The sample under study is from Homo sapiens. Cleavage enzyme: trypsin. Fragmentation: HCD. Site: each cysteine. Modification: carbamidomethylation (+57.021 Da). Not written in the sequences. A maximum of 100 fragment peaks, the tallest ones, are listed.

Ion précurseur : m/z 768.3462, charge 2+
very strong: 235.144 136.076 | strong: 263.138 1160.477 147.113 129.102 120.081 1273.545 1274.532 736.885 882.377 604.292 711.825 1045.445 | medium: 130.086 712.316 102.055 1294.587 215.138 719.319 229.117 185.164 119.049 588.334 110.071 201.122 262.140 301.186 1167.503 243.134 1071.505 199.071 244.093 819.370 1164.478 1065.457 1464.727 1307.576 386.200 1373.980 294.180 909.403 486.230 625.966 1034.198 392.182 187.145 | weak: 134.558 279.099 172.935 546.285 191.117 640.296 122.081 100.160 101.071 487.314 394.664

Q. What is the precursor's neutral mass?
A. Neutral mass = 2 × (m/z − 1.00728) = 1534.678 Da.

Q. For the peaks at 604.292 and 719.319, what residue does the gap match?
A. Observed difference: 115.027. Matching residue: aspartate (D). Residue mass: 115.027.

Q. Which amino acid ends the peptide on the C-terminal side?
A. K, that is, lysine.

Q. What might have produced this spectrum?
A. YVIDYYDGGEVN[+0.9840]K
Estimated probability: 99%
Runners-up: nothing close

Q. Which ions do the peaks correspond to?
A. 102.055 is immonium E, 129.102 is y1-H2O, 130.086 is y1-NH3, 136.076 is immonium Y, 147.113 is y1, 201.122 is internal-ID-CO, 229.117 is internal-ID, 235.144 is a2, 244.093 is internal-GGE, 262.140 is y2, 263.138 is b2, 279.099 is internal-DY, 392.182 is internal-IDY, 604.292 is y6, 719.319 is y7, 882.377 is y8, 1045.445 is y9, 1160.477 is y10, 1273.545 is y11

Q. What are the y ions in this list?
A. y1, y2, y6, y7, y8, y9, y10 and y11.

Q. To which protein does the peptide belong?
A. Holocytochrome c-type synthase (HCCS, P53701), residues 224 to 236.